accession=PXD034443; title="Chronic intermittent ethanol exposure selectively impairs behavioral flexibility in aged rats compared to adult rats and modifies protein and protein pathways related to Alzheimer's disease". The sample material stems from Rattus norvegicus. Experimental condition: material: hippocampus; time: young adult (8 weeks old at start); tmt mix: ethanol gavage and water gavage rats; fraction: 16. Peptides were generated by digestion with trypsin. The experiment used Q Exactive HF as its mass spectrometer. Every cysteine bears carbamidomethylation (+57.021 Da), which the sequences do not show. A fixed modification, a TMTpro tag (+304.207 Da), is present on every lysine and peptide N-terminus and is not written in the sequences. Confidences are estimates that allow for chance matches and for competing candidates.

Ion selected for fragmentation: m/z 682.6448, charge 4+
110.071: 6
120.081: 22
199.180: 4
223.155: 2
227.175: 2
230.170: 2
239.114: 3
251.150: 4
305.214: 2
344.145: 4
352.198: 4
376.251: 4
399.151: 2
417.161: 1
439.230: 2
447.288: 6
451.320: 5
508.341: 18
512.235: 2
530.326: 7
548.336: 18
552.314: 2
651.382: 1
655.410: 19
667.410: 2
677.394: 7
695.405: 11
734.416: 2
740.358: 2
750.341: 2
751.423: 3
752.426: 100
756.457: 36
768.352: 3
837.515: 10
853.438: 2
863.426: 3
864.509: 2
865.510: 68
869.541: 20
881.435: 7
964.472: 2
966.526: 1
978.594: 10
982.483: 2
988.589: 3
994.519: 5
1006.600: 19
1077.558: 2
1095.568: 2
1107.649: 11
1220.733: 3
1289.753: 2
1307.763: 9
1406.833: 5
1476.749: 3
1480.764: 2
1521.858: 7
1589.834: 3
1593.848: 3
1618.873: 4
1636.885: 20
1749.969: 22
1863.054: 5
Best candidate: AATFGLILDDVSLTHLTFGK, 99%
PTMs: only the fixed ones | Elemental formula: C114[13C]14H205N25[15N]4O35 | Theoretical neutral mass: 2726.5504 Da | Precursor error: -0.1 ppm | Matched intensity: 89% | Backbone bonds with an ion: 19 of 19 | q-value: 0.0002 | Observed mass: 2726.550 Da
Annotation: 451.32 -> y1, 508.34 -> y2, 655.41 -> y3, 756.46 -> y4, 869.54 -> y5, 1006.60 -> y6, 1107.65 -> y7, 1220.73 -> y8, 1307.76 -> y9, 1406.83 -> y10, 1521.86 -> y11, 1636.89 -> y12, 1749.97 -> y13, 1863.05 -> y14, 376.25 -> b1, 447.29 -> b2, 548.34 -> b3, 695.41 -> b4, 752.43 -> b5, 865.51 -> b6, 978.59 -> b7, 1289.75 -> y9-H2O, 1618.87 -> y12-H2O, 530.33 -> b3-H2O, 677.39 -> b4-H2O, 734.42 -> b5-H2O, 667.41 -> a4, 837.52 -> a6, 199.18 -> internal LI-CO, 223.16 -> internal HL-CO, 227.18 -> internal LI, 239.11 -> internal TH, 251.15 -> internal HL, 344.15 -> internal LDD, 352.20 -> internal LTH, 417.16 -> internal DDVS, 439.23 -> internal SLTH, 110.07 -> Imm-H, 120.08 -> Imm-F, 305.21 -> cleaved tag